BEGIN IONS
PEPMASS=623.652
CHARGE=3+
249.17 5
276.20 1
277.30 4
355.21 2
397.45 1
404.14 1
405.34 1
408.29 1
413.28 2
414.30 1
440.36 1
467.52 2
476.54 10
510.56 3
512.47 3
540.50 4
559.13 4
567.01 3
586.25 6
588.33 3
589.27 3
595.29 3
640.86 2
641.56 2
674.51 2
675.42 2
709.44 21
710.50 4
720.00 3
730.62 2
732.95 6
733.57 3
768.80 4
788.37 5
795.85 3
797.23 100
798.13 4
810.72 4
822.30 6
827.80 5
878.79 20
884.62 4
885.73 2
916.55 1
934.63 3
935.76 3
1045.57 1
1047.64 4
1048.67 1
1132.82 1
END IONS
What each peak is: 277.30 b2; 709.44 y6; 710.50 y6 isotope; 732.95 y12^2+; 768.80 y13^2+; 797.23 y14^2+; 878.79 y15^2+; 934.63 b8; 1047.64 b9; 1048.67 b9 isotope
Rank 1: IYGADD(cam)IELLPEAQHK, 45% / IYGAD(cam)DIELLPEAQHK, 25%
The doubt is over which residue is modified.

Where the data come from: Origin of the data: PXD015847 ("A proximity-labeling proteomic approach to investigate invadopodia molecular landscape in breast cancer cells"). The sample was prepared from Homo sapiens. Conditions of this sample: strain: MDA-MB-231; material: cells; extract: avidin pulldown of biotinylated proteins. The enzyme used for digestion was trypsin. Measured on LTQ Orbitrap Velos. Fragment m/z values are accurate only to about 0.5.